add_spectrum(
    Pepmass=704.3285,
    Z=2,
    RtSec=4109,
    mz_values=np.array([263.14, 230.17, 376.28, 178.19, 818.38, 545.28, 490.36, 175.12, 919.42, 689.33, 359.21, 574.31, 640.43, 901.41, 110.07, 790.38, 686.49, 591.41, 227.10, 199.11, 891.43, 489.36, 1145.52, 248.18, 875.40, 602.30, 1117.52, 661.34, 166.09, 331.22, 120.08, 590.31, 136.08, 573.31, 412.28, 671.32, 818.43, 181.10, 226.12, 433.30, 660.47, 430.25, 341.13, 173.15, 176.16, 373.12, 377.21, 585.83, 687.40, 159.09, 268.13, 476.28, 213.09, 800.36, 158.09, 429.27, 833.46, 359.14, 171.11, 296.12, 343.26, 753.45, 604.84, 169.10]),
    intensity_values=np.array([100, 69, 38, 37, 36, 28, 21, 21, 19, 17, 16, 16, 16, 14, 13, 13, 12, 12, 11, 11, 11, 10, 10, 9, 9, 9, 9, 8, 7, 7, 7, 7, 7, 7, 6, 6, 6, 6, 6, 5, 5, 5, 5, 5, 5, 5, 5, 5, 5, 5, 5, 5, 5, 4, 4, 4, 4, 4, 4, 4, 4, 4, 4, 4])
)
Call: [TMT6plex]-EADGSETPEPF (confidence 0.99)
Molecular formula: C58[13C]4H91N12[15N]O24
Theoretical neutral mass: 1406.6404 Da
Cleavages seen: 9 of 10
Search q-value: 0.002
Neutral mass: 1406.642 Da
Order not fixed by the main ion series: P8-E9
Fragment annotation:
  166.09 y1 +F
  263.14 y2 +P
  359.21 b1 +[TMT6plex]-E
  430.25 b2 +A
  545.28 b3 +D
  602.30 b4 +G
  689.33 b5 +S
  818.38 b6 +E
  919.42 b7 +T
  1145.52 b9 +PE
  671.32 b5-H2O
  800.36 b6-H2O
  901.41 b7-H2O
  331.22 a1
  661.34 a5
  790.38 a6
  891.43 a7
  1117.52 a9
  120.08 F immonium
  230.17 cleaved tag

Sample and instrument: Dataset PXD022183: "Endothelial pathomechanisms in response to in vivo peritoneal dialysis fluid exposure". Sample from Homo sapiens. Micro-dissected arteriolar rings lysed in urea/thiourea/CHAPS buffer, FASP tryptic digestion, TMT 10-plex labelling, pooled, high-pH reverse-phase offline fractionation, low-pH nano-LC-MS/MS with data-dependent top-15 HCD on Orbitrap. Enzyme: trypsin. Data were collected with HCD fragmentation on Q Exactive.